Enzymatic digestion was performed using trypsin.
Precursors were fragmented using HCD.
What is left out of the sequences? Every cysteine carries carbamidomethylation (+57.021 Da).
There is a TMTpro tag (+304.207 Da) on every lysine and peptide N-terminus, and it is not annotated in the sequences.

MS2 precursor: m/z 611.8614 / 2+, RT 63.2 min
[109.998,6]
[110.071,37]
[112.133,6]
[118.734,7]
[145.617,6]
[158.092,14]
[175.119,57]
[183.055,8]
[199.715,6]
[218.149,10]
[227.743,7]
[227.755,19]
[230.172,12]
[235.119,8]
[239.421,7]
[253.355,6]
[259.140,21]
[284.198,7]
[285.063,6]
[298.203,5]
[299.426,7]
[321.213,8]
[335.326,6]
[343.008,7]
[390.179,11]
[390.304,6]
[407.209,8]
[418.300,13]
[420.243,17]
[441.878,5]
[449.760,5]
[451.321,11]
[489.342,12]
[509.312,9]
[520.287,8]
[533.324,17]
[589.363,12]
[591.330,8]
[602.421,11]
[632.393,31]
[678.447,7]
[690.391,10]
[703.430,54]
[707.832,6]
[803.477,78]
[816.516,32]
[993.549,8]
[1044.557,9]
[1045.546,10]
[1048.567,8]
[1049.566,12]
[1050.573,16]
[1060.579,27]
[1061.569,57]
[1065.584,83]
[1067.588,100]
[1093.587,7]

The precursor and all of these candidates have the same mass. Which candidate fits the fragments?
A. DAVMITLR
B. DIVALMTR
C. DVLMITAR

Answer B: DIVALMTR. Matches (b and y ions) = 3 for A, 11 for B and 5 for C.

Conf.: confident
Ion assignments:
  158.09 y1-NH3
  175.12 y1
  259.14 y2-NH3
  284.20 int. IVA
  390.18 y3-NH3
  407.21 y3
  420.24 b1
  520.29 y4
  533.32 b2
  591.33 y5
  632.39 b3
  690.39 y6
  703.43 b4
  803.48 y7
  816.52 b5